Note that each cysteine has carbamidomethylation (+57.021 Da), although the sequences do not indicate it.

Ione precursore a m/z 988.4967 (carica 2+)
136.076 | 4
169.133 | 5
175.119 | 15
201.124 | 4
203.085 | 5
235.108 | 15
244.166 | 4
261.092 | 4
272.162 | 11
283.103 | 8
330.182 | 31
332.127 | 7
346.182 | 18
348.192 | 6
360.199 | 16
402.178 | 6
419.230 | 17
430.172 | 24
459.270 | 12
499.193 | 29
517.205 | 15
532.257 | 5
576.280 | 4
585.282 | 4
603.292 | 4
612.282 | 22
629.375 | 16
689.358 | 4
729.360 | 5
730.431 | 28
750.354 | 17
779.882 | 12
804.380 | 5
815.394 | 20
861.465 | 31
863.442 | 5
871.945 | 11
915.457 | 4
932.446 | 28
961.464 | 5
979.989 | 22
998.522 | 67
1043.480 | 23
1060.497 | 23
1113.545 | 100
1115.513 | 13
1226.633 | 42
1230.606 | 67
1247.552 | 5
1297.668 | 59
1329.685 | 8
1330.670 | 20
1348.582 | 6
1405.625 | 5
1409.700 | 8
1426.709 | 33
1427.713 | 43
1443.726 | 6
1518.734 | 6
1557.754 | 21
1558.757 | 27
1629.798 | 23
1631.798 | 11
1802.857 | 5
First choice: FSLAMEAIDHMTGLLGNR
Conf.: 0.90
Modifications: none; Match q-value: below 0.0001; Protein's organism: Sordaria macrospora; Precursor neutral mass: 1974.979 Da; Residues whose order the peaks leave open: F1-S2, G13-L14, G16-N17
Matched peaks:
175.119 → y1
201.124 → int SL
203.085 → int AM
235.108 → b2
261.092 → int ME
272.162 → int SLA
330.182 → b3-18
332.127 → int AME
346.182 → y3
348.192 → b3
419.230 → b4
459.270 → y4
532.257 → b5-18
629.375 → y6
730.431 → y7
750.354 → b7
861.465 → y8
863.442 → b8
979.989 → precursor-17^2
998.522 → y9
1113.545 → y10
1115.513 → b10
1226.633 → y11
1297.668 → y12
1409.700 → y13-17
1426.709 → y13
1427.713 → y13 isotope
1557.754 → y14
1558.757 → y14 isotope

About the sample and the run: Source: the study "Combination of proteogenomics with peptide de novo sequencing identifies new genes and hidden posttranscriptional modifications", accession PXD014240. This one is from Sordaria macrospora. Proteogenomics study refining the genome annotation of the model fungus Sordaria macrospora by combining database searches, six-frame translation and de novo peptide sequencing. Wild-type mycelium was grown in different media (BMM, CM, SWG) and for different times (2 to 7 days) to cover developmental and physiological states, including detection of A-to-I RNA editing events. Experimental condition: strain: R19027 (wild type); genotype: wild type; genome: PRJNA391581; material: mycelium; time: 7 days; medium: BMM liquid medium; method: trypsin digestion, pH 8. Enzymatic digestion was performed using trypsin.